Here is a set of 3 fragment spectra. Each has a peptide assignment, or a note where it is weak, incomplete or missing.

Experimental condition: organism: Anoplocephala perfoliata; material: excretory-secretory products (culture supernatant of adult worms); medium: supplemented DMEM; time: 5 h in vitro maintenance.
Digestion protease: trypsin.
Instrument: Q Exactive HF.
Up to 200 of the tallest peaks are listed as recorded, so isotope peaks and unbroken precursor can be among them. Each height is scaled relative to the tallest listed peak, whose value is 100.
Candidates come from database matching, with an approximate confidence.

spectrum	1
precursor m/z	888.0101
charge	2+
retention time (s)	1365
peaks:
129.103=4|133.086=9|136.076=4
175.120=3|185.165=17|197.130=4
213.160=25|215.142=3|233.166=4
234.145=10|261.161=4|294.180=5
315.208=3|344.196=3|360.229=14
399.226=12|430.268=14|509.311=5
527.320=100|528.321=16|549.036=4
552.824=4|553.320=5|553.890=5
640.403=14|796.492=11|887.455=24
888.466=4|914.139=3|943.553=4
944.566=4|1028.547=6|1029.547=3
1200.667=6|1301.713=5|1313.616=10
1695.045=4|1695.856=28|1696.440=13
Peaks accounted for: 234.145 y2 +SK, 430.268 y4 +PV, 527.320 y5 +P, 640.403 y6 +L, 796.492 y8 +GV, 1200.667 y12, 1301.713 y13 +T, 213.160 b2 +VI, 360.229 b3 +F, 129.103 y1-H2O, 509.311 y5-H2O, 185.165 a2, 197.130 int. PV, 215.142 int. LT, 233.166 int. IF-CO, 261.161 int. IF, 294.180 int. PPV, 528.321 y5 iso1
Putative IDs:
- VIFLTADAFGVLPPVSK selected as M+1, probability 0.99
Precursor neutral mass: 1774.006 Da (M+1 peak)

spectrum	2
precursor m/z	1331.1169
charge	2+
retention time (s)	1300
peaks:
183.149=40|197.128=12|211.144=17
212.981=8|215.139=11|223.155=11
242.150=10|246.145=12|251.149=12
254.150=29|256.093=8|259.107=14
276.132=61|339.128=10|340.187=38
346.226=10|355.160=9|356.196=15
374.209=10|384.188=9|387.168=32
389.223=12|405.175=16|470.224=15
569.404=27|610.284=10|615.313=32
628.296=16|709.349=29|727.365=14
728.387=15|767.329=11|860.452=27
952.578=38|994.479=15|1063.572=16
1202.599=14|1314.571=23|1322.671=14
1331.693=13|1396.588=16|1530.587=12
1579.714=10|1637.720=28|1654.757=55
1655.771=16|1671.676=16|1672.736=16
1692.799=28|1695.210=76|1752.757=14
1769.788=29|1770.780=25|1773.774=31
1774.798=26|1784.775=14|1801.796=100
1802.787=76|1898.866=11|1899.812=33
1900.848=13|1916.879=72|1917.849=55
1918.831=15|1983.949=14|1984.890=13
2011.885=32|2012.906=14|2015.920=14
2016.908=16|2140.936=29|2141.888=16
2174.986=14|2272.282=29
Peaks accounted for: 246.145 y2 +LN, 374.209 y3 +Q, 860.452 y7, 1202.599 y10 +RGE, 1654.757 y14, 1769.788 y15 +D, 1916.879 y16 +F, 2015.920 y17 +V, 1672.736 b16, 1801.796 b17 +E, 1898.866 b18 +P, 2011.885 b19 +I, 2140.936 b20 +E, 1637.720 y14-NH3, 1752.757 y15-NH3, 1899.812 y16-NH3, 254.150 b3-H2O, 470.224 b5-H2O, 628.296 b7-H2O, 727.365 b8-H2O, 1784.775 b17-NH3, 1773.774 a17, 340.187 int. EPI, 405.175 int. EFQ, 615.313 int. PIEFQ, 1655.771 y14 iso1, 1770.780 y15 iso1, 1802.787 b17 iso1, 2016.908 y17 iso1
Putative IDs:
- GTLTDGTVFDSSYDRGEPIEFQLN, probability 0.99
Precursor neutral mass: 2660.219 Da

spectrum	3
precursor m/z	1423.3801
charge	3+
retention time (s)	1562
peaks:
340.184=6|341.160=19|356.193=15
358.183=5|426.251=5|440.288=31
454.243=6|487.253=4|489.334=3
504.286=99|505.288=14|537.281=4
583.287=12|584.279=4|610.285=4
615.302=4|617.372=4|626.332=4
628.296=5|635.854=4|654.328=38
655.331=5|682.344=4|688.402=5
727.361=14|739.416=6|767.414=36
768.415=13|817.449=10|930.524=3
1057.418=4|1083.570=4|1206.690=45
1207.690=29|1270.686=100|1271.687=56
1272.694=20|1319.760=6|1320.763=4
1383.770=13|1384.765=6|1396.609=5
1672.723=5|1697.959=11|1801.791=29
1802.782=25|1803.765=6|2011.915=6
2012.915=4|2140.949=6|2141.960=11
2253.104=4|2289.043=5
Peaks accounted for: 504.286 y4, 617.372 y5 +I, 688.402 y6 +A, 817.449 y7 +E, 930.524 y8 +I, 1270.686 y11 +PGW, 635.854 y11 2+, 1383.770 y12 +I, 1672.723 b16, 1801.791 b17 +E, 2011.915 b19 +PI, 2140.949 b20 +E, 440.288 y4-CH4SO, 487.253 y4-NH3, 1206.690 y11-CH4SO, 628.296 b7-H2O, 727.361 b8-H2O, 340.184 int. EPI, 341.160 int. PGW, 356.193 int. QLN, 454.243 int. IPGW, 583.287 int. PGWIE, 654.328 int. PGWIEA, 505.288 y4 iso1, 655.331 int. PGWIEA iso1, 1207.690 y11-CH4SO iso1, 1271.687 y11 iso1, 1272.694 y11 iso2, 1384.765 y12 iso1, 1802.782 b17 iso1, 2012.915 b19 iso1, 2141.960 b20 iso1
Putative IDs:
- GTLTDGTVFDSSYDRGEPIEFQLNQLIPGWIEAIPM[+15.9949]LK selected as M+1, probability 0.80
- GTLTDGTVFDSSYDRGEPIEFQLN[+0.9840]QLIPGWIEAIPM[+15.9949]LK, probability 0.05
Either deamidation, or the instrument picked a heavier isotope.
Precursor neutral mass: 4267.118 Da (M+1 peak)